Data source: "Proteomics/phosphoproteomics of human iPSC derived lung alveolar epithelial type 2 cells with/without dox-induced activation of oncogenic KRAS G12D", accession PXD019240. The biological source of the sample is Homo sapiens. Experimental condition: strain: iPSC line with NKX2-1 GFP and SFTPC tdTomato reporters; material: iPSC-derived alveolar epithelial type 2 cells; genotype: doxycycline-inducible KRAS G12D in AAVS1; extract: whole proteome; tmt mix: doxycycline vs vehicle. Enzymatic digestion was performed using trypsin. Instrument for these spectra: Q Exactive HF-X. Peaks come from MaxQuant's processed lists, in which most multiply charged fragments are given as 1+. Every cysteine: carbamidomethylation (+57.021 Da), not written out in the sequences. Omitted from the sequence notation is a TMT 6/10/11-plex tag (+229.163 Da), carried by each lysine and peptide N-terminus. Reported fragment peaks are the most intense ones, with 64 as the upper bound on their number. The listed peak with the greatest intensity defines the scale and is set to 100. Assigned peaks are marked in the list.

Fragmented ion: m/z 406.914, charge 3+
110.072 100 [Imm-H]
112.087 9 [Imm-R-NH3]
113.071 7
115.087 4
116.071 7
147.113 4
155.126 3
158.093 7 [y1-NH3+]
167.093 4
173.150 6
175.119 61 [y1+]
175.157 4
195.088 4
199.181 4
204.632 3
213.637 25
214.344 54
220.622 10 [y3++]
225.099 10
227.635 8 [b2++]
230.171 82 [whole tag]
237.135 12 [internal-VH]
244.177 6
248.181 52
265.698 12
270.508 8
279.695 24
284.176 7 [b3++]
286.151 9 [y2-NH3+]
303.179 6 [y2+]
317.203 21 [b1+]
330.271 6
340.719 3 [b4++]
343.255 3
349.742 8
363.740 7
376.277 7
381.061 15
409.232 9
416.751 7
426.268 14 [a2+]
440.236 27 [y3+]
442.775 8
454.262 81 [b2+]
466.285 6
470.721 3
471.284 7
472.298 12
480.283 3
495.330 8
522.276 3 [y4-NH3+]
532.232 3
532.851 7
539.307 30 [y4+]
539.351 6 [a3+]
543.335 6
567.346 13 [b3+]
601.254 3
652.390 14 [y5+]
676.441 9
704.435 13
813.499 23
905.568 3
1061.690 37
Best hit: SHLLVHQR (prob. 50%); alternatively SHLIVHQR (prob. 50%)
The sequence fits with Ile and with Leu.
Precursor neutral mass: 1217.720 Da